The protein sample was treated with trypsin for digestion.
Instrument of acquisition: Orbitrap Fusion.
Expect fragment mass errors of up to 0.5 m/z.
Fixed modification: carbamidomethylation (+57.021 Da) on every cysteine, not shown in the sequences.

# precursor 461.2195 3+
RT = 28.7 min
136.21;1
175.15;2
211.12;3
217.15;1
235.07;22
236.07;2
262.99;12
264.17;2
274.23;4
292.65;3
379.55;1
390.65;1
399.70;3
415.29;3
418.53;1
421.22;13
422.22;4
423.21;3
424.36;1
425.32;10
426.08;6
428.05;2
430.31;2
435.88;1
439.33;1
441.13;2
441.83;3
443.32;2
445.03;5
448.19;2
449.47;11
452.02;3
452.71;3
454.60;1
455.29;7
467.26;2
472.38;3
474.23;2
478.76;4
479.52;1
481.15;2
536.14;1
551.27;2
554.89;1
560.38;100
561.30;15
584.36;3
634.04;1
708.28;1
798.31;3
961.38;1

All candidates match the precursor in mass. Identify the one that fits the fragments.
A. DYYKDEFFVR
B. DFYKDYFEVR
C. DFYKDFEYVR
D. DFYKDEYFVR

D, namely DFYKDEYFVR.

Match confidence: 99%
Annotated peaks: 175.15 = y1 | 211.12 = y3++ | 235.07 = a2 | 262.99 = b2 | 274.23 = y2 | 292.65 = y4++ | 399.70 = b6++ | 421.22 = y3 | 422.22 = y3 isotope | 455.29 = precursor-H2O+++ | 478.76 = y7++ | 551.27 = y8-H2O++ | 560.38 = y8++ | 584.36 = y4 | 798.31 = b6 | 961.38 = b7